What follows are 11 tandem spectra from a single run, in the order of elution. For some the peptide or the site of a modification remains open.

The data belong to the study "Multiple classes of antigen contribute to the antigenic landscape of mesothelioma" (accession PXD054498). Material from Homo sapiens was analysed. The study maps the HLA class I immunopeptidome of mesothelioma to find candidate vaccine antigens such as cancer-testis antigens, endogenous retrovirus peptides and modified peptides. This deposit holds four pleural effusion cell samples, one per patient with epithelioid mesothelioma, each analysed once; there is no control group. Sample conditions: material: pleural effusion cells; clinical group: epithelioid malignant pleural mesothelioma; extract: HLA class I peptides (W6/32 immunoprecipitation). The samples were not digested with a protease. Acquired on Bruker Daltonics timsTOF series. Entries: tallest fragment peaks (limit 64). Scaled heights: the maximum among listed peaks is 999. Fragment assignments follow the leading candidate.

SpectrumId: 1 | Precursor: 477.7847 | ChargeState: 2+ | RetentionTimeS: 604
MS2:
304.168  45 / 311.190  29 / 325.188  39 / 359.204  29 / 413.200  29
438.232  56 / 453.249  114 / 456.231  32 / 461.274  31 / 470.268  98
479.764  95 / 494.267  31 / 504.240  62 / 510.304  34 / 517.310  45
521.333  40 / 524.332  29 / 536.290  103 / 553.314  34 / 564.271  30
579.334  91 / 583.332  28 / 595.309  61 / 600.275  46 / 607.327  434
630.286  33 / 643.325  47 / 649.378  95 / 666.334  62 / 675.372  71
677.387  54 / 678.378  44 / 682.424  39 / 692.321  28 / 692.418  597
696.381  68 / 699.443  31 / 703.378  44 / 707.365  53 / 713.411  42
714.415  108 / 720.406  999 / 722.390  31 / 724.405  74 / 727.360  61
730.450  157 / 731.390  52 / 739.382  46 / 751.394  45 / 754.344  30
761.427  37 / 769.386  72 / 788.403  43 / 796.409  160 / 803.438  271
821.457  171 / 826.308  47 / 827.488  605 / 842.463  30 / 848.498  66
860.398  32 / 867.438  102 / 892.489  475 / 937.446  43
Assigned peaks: nothing assigned
Peptide: no reliable match
Precursor neutral mass: 953.555 Da

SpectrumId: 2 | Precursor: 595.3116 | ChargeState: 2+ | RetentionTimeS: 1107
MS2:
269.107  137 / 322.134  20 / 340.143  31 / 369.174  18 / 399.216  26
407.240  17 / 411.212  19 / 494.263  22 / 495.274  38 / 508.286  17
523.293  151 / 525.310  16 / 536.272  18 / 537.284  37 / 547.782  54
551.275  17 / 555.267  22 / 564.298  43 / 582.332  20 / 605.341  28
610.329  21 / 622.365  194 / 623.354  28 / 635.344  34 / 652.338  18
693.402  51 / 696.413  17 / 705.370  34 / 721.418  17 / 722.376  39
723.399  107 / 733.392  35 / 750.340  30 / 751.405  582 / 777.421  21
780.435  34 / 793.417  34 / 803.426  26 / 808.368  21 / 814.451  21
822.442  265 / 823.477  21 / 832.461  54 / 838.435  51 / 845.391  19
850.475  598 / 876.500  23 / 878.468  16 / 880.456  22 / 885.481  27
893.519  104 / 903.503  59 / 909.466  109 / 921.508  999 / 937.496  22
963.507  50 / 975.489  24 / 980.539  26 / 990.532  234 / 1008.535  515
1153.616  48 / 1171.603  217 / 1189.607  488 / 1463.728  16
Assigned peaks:
269.107  y2
322.134  y3-H2O
340.143  y3
399.216  GLVE internal
407.240  HGLV internal
523.293  b5
605.341  b6-NH3
622.365  b6
723.399  a7
733.392  b7-H2O
751.405  b7
832.461  b8-H2O
850.475  b8
893.519  a9
903.503  b9-H2O
921.508  b9
980.539  a10
990.532  b10-H2O
1008.535  b10
1189.607  parent
Peptide: KSHGLVEVASY
Probability correct: 98%
Next best: -
Monoisotopic mass: 1188.6139 Da
Precursor error: -4.4 ppm
Species: Homo sapiens
Precursor neutral mass: 1188.609 Da
Stretches of unproven order: K1-L5

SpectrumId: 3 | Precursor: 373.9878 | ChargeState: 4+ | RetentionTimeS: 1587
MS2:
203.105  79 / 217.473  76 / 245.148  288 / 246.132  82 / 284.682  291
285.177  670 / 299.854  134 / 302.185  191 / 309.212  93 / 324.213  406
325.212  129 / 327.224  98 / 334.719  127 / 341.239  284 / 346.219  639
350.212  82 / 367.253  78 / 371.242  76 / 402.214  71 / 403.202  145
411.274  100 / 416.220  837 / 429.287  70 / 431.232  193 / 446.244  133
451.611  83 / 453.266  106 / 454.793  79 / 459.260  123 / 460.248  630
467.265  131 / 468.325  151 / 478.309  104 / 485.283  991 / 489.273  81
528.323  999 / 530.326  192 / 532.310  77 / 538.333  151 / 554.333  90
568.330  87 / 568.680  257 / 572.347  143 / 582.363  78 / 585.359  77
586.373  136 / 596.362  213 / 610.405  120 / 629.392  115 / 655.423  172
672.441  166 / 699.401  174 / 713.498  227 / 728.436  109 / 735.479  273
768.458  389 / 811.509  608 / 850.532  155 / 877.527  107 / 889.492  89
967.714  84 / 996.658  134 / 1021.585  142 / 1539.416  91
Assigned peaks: nothing assigned
Peptide: unassigned
Precursor neutral mass: 1491.922 Da

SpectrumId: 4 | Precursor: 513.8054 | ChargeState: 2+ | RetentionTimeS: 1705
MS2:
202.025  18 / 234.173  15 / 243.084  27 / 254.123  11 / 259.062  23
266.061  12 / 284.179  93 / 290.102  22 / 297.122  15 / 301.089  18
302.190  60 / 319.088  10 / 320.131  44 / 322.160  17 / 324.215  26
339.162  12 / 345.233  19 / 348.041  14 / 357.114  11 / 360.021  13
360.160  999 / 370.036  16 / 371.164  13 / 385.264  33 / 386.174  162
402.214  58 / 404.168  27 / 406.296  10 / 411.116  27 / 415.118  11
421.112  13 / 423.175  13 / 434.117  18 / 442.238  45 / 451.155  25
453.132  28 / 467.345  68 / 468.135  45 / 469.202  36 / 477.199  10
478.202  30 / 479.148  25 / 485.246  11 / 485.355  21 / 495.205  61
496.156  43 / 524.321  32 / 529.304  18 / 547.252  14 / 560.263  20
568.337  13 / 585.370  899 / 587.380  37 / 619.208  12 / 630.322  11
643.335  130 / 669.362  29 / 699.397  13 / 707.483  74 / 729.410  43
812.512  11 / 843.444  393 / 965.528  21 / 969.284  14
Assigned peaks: nothing assigned
Peptide: no confident match
Precursor neutral mass: 1025.596 Da

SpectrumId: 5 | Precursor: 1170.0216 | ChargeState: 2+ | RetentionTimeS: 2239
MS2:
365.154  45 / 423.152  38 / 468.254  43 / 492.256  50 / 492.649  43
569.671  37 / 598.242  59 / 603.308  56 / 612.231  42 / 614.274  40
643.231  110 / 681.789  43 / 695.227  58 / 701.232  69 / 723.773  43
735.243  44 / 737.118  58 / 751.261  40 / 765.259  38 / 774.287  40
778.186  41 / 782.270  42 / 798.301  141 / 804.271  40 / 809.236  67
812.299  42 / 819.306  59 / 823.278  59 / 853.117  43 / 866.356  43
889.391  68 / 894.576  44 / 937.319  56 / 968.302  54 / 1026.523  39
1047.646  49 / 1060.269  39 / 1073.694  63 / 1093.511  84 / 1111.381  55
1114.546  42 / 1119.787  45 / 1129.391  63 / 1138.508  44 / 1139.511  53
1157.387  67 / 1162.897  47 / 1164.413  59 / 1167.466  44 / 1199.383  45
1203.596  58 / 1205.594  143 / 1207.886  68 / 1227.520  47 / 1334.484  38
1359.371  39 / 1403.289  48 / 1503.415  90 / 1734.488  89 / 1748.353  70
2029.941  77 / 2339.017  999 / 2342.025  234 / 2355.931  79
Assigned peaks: nothing assigned
Peptide: unknown
Precursor neutral mass: 2338.029 Da

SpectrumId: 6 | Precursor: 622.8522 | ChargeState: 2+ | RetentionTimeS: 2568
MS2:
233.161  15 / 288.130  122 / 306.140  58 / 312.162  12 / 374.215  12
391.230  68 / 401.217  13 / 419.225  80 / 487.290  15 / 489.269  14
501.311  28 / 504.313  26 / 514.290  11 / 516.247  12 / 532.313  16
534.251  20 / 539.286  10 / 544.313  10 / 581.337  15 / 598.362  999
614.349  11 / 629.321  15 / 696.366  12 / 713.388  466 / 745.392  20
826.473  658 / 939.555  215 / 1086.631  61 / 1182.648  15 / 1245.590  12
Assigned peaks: nothing assigned
Peptide: no confident match
Precursor neutral mass: 1243.690 Da

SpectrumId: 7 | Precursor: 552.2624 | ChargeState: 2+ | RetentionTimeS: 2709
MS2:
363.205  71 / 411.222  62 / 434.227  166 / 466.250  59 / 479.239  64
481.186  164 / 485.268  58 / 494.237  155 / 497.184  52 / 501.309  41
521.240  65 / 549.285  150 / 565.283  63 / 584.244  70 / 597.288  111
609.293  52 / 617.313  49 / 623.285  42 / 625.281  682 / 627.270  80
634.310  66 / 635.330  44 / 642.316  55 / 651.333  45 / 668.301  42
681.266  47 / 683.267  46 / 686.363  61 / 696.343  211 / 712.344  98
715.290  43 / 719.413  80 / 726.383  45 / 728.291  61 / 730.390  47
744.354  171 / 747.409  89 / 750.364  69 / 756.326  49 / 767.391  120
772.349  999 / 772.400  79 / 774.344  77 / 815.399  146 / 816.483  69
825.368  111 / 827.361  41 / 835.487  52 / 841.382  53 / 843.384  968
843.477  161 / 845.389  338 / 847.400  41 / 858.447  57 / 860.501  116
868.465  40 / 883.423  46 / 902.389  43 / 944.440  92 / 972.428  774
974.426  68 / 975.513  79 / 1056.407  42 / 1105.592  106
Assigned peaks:
363.205  b3
466.250  a4
481.186  AMMF internal
494.237  b4
497.184  YAMM internal
597.288  a5
625.281  b5
744.354  a6
772.349  b6
815.399  a7
825.368  b7-H2O
843.384  b7
944.440  a8
972.428  b8
Peptide: KYAMMFAEL
Probability correct: 85%
Next best: something unlisted (prob. 15%)
Monoisotopic mass: 1102.5191 Da
Precursor error: -8.0 ppm
Species: Homo sapiens
Precursor neutral mass: 1102.510 Da
Stretches of unproven order: K1-A3

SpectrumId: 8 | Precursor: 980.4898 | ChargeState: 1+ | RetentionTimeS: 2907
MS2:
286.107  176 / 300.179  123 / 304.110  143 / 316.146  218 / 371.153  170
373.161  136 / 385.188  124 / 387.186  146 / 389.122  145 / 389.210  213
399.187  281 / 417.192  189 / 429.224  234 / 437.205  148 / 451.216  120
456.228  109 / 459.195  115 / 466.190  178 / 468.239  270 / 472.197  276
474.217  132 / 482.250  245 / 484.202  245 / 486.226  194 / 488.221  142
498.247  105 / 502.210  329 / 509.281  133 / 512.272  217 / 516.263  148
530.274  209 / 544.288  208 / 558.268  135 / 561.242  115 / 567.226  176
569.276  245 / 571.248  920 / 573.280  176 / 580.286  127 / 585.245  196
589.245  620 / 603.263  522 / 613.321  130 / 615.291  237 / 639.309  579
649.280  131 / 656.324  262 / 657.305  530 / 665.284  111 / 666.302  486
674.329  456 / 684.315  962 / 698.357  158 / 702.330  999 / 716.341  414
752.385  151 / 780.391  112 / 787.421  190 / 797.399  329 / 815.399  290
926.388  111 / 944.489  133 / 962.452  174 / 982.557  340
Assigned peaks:
387.186  b4
474.217  a5
484.202  b5-H2O
502.210  b5
585.245  b6-H2O
603.263  b6
716.341  b7
752.385  y7
787.421  a8
797.399  b8-H2O
815.399  b8
962.452  parent-H2O
Peptide: LDASDTLVF
Probability correct: 90%
Next best: -
Monoisotopic mass: 979.4862 Da
Precursor error: -3.8 ppm
Precursor neutral mass: 979.483 Da
Stretches of unproven order: L1-D2, A3-S4

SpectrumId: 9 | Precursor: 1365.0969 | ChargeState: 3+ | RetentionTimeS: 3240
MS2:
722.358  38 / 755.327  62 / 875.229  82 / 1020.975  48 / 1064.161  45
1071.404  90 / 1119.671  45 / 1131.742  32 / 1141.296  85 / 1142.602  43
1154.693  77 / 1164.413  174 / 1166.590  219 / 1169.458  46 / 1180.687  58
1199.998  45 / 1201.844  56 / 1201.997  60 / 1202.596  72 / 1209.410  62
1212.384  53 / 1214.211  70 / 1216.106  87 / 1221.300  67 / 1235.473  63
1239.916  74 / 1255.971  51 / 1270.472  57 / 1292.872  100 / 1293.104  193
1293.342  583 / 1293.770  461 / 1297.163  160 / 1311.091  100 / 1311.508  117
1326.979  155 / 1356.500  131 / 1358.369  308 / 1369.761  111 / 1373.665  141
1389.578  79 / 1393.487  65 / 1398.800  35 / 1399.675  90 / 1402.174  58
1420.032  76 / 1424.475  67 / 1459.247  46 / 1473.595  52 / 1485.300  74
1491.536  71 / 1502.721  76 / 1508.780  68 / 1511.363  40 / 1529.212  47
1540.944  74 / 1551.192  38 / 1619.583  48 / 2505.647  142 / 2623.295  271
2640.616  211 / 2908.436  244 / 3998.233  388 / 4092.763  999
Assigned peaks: nothing assigned
Peptide: unknown
Precursor neutral mass: 4092.269 Da

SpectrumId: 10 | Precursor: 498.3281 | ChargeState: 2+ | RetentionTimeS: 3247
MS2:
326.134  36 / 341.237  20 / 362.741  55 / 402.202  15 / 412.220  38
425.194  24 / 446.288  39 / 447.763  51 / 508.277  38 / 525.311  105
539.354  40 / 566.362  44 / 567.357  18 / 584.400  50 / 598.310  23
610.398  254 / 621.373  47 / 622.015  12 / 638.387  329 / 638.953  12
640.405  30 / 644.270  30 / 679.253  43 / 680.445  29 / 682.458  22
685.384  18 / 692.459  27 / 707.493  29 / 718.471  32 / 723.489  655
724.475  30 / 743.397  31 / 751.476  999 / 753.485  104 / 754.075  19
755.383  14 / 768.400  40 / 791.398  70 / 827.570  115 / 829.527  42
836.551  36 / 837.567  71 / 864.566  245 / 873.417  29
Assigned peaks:
412.220  b4
508.277  b5-NH3
525.311  b5
567.357  PRSLL internal
610.398  a6
621.373  b6-NH3
638.387  b6
680.445  PRSLLL internal
723.489  a7
751.476  b7
827.570  y7
864.566  b8
Peptide: APRSLLLLL
Probability correct: 80%
Next best: APRTVLLLL (prob. 15%)
The evidence is split between these peptides.
Precursor neutral mass: 994.642 Da

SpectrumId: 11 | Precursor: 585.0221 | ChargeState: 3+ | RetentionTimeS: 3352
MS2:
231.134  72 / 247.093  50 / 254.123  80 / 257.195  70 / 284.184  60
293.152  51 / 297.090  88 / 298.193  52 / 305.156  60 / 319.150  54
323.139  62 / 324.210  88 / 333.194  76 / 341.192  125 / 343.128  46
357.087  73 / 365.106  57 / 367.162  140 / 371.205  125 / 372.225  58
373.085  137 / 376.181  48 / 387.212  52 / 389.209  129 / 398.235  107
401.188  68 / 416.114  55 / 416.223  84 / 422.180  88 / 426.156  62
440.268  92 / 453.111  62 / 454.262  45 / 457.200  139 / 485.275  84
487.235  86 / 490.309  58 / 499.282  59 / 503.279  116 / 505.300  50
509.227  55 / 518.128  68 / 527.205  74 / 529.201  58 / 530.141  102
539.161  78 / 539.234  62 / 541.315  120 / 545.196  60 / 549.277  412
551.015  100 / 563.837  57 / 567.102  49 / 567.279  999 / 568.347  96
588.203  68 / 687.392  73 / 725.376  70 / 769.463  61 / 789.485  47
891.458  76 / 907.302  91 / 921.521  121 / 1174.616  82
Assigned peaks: nothing assigned
Peptide: unknown
Precursor neutral mass: 1752.044 Da